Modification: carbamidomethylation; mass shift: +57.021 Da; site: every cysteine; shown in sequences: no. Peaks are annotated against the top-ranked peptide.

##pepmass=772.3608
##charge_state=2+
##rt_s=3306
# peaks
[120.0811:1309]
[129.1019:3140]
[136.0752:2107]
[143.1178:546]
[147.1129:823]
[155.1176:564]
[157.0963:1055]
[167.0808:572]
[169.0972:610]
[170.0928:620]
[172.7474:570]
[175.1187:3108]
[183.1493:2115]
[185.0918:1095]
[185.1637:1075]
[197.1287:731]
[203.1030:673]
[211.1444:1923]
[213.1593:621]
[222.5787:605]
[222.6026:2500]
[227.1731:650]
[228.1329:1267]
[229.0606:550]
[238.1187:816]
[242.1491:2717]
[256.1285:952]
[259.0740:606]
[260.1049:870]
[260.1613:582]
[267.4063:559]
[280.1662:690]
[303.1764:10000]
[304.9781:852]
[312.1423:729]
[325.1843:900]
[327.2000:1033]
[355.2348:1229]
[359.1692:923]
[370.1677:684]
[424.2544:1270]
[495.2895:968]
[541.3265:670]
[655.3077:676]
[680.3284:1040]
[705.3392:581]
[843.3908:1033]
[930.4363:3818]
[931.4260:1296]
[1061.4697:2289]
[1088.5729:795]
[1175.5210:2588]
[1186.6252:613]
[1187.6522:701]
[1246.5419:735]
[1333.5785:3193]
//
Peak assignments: 175.1187 y_1+ +R | 303.1764 y_2+ +Q | 680.3284 y_5+ +YVD | 843.3908 y_6+ +Y | 930.4363 y_7+ +S | 1061.4697 y_8+ +M | 1175.5210 y_9+ +N | 1246.5419 y_10+ +A | 1333.5785 y_11+ +S | 211.1444 b_2+ +LP | 280.1662 b_3-H2O+ | 183.1493 a_2+ | 157.0963 int(PS-CO) | 167.0808 int(PS-H2O) | 185.0918 int(PS) | 238.1187 int(PSA-H2O) | 256.1285 int(PSA) | 136.0752 Imm-Y
Shortlist:
1. LPSANMSYYVDQR 0.99
Molecular formula: C67H102N18O22S
Backbone bonds with an ion: 9 of 12
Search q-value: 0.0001

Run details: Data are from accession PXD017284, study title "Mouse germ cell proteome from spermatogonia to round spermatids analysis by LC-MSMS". The biological material was derived from Mus musculus. Conditions of this sample: material: male germ cells; fraction: fraction 3. Digestion of the proteins employed trypsin. The peptide ions were fragmented by HCD; the mass spectrometer was Q Exactive HF.